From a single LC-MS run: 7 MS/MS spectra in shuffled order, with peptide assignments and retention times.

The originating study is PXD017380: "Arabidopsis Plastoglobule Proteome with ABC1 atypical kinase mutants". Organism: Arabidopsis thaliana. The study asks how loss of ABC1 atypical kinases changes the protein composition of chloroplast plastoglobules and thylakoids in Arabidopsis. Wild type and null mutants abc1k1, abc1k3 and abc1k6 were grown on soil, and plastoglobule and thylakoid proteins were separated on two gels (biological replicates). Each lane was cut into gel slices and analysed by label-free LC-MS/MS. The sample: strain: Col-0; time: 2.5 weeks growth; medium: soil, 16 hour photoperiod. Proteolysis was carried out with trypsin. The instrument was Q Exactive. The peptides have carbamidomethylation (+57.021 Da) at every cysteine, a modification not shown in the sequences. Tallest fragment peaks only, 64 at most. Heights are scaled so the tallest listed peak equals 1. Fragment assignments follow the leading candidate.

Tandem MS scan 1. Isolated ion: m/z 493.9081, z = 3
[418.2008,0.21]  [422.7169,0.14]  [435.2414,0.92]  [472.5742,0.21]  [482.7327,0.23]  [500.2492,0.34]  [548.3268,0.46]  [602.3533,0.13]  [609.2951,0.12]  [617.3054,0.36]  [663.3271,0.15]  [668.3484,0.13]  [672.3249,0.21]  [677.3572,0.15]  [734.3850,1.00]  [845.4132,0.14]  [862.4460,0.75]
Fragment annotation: 418.2008 y3-NH3, 422.7169 y7-H2O^2, 435.2414 y3, 472.5742 precursor-CH4SO^3, 500.2492 y8^2, 548.3268 y4, 617.3054 y10^2, 677.3572 y5, 734.3850 y6, 845.4132 y7-NH3, 862.4460 y7
Match: M(+15.99)VFSHQGEIPYR
Reliability: 0.99
Retention time: 27.9 min

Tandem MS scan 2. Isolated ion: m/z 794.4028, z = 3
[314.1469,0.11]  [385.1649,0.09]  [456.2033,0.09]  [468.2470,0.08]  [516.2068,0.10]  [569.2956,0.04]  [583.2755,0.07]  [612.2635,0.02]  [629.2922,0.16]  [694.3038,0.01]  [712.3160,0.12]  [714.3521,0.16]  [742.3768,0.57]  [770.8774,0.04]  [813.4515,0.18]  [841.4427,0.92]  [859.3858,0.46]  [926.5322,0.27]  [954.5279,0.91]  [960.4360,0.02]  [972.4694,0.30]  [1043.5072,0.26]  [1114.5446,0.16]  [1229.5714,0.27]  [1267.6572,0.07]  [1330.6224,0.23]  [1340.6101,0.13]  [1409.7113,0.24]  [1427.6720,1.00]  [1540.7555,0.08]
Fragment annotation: 468.2470 y4, 516.2068 b4, 569.2956 internal PTDAAI, 583.2755 y5, 612.2635 b5-NH3, 629.2922 b5, 694.3038 y6-H2O, 712.3160 y6, 742.3768 b6, 770.8774 y14^2, 813.4515 a7, 841.4427 b7, 859.3858 y7, 926.5322 a8, 954.5279 b8, 972.4694 y8, 1043.5072 y9, 1114.5446 y10, 1229.5714 y11, 1267.6572 b11, 1330.6224 y12, 1427.6720 y13, 1540.7555 y14
Match: RDEDLLVLPTDAAIFEDSSFK
Reliability: 0.99
Retention time: 41.6 min

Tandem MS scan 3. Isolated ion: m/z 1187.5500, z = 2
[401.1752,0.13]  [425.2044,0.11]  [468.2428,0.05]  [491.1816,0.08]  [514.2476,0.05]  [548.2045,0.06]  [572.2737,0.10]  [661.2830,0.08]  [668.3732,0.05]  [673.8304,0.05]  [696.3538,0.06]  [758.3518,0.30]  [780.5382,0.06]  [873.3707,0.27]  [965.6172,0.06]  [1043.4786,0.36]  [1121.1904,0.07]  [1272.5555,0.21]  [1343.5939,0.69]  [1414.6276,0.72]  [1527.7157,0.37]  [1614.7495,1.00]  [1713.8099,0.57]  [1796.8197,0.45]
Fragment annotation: 425.2044 y3, 491.1816 internal DDIM(+15.99), 514.2476 b5, 572.2737 y4, 661.2830 b6, 696.3538 b7-CH4SO, 758.3518 y5, 873.3707 y6, 1043.4786 y8, 1272.5555 y10, 1343.5939 y11, 1414.6276 y12, 1527.7157 y13, 1614.7495 y14, 1713.8099 y15
Match: GIDDIM(+15.99)VSLAANDGIDWFDYK
Reliability: 0.99
Retention time: 44.2 min

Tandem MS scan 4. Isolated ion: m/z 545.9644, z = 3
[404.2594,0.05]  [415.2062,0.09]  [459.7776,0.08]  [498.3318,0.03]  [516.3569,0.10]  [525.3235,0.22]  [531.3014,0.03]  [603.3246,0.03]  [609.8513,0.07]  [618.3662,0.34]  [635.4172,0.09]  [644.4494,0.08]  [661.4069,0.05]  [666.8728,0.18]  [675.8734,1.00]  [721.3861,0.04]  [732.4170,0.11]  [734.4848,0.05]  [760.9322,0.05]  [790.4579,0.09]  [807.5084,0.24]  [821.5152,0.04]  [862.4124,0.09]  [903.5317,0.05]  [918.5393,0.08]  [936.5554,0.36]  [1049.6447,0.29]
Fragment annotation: 404.2594 y6^2, 459.7776 y7-H2O^2, 516.3569 y4, 525.3235 y8^2, 609.8513 y9-NH3^2, 618.3662 y9^2, 644.4494 y5, 666.8728 y10-H2O^2, 675.8734 y10^2, 732.4170 y11^2, 760.9322 y12^2, 807.5084 y6, 918.5393 y7-H2O, 936.5554 y7, 1049.6447 y8
Match: DGIDWLEYKKQLK
Reliability: 0.99
Retention time: 32.6 min

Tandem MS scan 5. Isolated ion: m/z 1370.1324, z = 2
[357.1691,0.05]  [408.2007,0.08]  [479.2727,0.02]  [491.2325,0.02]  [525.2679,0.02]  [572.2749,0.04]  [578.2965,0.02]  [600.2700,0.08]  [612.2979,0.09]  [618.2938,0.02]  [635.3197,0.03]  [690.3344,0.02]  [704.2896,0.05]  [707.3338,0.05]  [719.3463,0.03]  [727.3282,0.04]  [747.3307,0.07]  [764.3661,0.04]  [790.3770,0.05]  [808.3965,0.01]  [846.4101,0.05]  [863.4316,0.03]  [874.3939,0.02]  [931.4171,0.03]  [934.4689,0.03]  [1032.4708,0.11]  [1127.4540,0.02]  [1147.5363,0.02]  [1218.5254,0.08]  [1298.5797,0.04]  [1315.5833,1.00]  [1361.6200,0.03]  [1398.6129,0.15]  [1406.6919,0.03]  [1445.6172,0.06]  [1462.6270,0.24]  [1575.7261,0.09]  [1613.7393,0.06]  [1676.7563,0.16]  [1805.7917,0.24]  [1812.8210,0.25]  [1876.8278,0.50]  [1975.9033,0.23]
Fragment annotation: 525.2679 y5, 578.2965 internal PYFVA, 600.2700 b5-NH3, 612.2979 y6, 727.3282 y7, 747.3307 b6-NH3, 764.3661 b6, 846.4101 b7-NH3, 863.4316 b7, 874.3939 y8, 931.4171 y9, 934.4689 b8, 1032.4708 y10, 1147.5363 b10-NH3, 1218.5254 y12, 1315.5833 y13, 1361.6200 precursor-NH3^2, 1398.6129 y14-CH4SO, 1462.6270 y14, 1676.7563 y16, 1805.7917 y17, 1812.8210 y18-CH4SO, 1876.8278 y18, 1975.9033 y19
Match: QVEPYFVAETIM(+15.99)PGETGFDSYGASK
Reliability: 0.99
Retention time: 39.3 min

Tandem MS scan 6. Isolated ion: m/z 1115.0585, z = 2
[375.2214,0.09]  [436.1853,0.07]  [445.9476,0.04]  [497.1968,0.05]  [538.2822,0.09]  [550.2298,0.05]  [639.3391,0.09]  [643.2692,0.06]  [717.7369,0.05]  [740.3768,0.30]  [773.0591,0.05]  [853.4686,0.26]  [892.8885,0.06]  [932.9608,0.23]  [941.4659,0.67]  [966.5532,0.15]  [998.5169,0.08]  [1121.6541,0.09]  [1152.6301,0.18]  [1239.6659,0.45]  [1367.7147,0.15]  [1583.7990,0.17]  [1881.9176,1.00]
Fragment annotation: 375.2214 y3, 538.2822 y4, 639.3391 y5, 643.2692 internal PSDNTQ, 740.3768 y6, 853.4686 y7, 932.9608 y16-NH3^2, 941.4659 y16^2, 966.5532 y8, 1152.6301 y9, 1239.6659 y10, 1367.7147 y11, 1881.9176 y16
Match: FSLPSDNTQSWLLTTYLDK
Reliability: 0.99
Retention time: 43.9 min

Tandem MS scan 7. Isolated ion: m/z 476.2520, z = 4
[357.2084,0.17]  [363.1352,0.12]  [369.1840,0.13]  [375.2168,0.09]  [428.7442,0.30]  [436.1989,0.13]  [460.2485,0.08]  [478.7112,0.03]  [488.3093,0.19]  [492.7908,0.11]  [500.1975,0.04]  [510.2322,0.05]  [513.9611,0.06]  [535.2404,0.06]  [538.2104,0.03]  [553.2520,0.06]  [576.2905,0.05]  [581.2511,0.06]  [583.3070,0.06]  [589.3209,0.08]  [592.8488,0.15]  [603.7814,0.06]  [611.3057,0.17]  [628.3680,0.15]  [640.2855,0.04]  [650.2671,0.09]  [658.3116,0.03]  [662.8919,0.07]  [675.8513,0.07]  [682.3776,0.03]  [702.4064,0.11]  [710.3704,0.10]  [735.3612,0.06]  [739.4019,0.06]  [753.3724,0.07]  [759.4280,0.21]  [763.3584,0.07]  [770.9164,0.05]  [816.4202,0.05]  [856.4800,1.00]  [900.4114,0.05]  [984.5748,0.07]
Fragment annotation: 363.1352 b3, 428.7442 y8^2, 436.1989 b4-CH4SO, 460.2485 precursor-CH4SO^4, 488.3093 y4, 492.7908 y9^2, 500.1975 b4, 513.9611 y14^3, 592.8488 y11^2, 611.3057 internal PGDVLE, 628.3680 y12^2, 658.3116 b12^2, 702.4064 y6, 759.4280 y7, 856.4800 y8, 900.4114 b8-H2O, 984.5748 y9
Match: M(+15.99)SQHFASLKPGDVLEVK
Reliability: 0.99
Retention time: 30.1 min